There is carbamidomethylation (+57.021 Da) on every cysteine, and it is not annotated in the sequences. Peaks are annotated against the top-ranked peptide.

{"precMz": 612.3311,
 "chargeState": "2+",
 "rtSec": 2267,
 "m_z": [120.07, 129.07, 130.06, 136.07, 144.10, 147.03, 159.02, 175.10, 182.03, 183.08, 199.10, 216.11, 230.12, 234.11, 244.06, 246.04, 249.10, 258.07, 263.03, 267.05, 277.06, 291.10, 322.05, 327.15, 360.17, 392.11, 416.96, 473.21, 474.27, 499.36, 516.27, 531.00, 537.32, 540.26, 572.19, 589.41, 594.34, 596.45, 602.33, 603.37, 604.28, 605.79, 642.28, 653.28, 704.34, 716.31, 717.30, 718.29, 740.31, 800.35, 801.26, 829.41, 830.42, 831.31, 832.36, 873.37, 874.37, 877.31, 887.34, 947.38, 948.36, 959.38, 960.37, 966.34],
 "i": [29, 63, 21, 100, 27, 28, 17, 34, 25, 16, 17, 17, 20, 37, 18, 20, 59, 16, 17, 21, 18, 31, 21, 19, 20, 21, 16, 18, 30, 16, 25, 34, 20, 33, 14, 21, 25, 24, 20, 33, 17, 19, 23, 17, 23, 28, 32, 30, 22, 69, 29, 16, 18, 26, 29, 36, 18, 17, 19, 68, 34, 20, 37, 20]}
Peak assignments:
147.03 → y1
234.11 → y2
589.41 → y5
704.34 → y6
832.36 → y7
947.38 → y8
474.27 → y8²⁺
531.00 → y9²⁺
277.06 → b2
392.11 → b3
877.31 → b7
129.07 → y1-H2O
216.11 → y2-H2O
249.10 → a2
603.37 → precursor-H2O²⁺
948.36 → y8+i
Ranking:
1. YLDKDIEISK (99%)
Mods: none
Elemental formula: C55H90N12O19
Error: +2.6 ppm
Source protein: Reticulon-like protein (A0A913Y055)
Position in protein: 179-188
Organism: Exaiptasia diaphana
Observed mass: 1222.648 Da

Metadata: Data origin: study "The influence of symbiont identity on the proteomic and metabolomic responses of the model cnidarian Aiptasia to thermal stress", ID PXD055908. Taxon: Exaiptasia diaphana. Sample conditions: material: host tissue fraction (symbionts removed). Digestion of the proteins employed trypsin. Instrument = Orbitrap Fusion Lumos; fragmentation = HCD. Fragment tolerance: 0.5 m/z.